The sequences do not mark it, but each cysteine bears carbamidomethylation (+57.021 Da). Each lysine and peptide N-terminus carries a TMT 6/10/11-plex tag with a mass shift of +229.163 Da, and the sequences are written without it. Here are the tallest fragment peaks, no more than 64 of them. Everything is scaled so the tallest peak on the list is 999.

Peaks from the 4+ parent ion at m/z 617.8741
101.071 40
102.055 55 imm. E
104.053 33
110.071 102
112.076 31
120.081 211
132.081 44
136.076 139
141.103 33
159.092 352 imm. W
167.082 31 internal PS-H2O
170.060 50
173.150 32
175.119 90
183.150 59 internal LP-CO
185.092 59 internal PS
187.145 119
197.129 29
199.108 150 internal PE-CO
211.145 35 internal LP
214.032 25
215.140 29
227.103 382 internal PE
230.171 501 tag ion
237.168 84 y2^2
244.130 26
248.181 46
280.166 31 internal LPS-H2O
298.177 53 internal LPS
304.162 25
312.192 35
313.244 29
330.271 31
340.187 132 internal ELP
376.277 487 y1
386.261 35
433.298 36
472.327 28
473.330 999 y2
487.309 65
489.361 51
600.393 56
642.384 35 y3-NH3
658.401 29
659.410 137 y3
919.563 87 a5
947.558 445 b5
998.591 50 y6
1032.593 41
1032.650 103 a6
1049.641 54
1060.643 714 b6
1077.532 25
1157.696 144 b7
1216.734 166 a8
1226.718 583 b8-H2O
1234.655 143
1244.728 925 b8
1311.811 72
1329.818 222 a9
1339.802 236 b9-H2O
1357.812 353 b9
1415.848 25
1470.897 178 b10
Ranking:
  KSGSELPSILPEIWPK (confidence 99%)
Theoretical neutral mass: 2467.4659 Da
Error: +0.6 ppm
Bond coverage: 9 of 15
Observed mass: 2467.467 Da

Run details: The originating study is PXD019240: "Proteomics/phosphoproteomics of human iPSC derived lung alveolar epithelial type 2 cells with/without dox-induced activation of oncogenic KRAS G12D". Sample: Homo sapiens. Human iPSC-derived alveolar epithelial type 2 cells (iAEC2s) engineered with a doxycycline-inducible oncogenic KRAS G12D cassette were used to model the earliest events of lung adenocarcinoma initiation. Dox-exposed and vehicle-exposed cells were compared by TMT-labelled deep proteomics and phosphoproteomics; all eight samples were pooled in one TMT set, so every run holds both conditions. The sample: strain: iPSC line with NKX2-1 GFP and SFTPC tdTomato reporters; material: iPSC-derived alveolar epithelial type 2 cells; genotype: doxycycline-inducible KRAS G12D in AAVS1; extract: whole proteome; tmt mix: doxycycline vs vehicle. Peptides were produced with trypsin as the protease. Acquisition was done on Q Exactive HF-X. Peaks come from MaxQuant's processed lists, in which most multiply charged fragments are given as 1+.